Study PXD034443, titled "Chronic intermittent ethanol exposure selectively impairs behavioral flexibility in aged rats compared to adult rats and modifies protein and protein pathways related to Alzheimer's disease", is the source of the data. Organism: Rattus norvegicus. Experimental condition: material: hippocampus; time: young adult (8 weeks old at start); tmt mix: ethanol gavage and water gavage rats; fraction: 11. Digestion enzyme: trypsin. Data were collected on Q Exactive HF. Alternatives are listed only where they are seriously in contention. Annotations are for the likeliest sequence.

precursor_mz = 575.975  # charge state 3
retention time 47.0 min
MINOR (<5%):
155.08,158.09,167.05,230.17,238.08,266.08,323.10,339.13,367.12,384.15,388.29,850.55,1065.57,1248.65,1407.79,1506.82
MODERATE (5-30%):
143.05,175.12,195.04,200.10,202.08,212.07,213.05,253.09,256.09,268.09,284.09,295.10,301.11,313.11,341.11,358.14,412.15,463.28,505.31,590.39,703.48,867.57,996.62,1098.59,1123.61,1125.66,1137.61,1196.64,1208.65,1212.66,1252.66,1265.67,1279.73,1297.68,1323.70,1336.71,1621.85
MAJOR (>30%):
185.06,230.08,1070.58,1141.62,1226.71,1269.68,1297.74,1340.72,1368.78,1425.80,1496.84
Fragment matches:
175.12  y1
867.57  y4
996.62  y5
1125.66  y6
1226.71  y7
1297.74  y8
1368.78  y9
1425.80  y10
1496.84  y11
230.08  b2
301.11  b3
358.14  b4
158.09  y1-NH3
590.39  y2-NH3
703.48  y3-NH3
850.55  y4-NH3
1279.73  y8-H2O
1407.79  y10-H2O
212.07  b2-H2O
213.05  b2-NH3
284.09  b3-NH3
341.11  b4-NH3
412.15  b5-NH3
202.08  a2
200.10  AGA internal
Best match: DNAGAATEEFIK[+304.2071]R, 99%
PTMs: a TMTpro tag on K12
Chemical formula: C68[13C]7H121N19[15N]2O25
Bonds covered: 9 of 12
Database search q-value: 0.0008
Observed mass: 1724.903 Da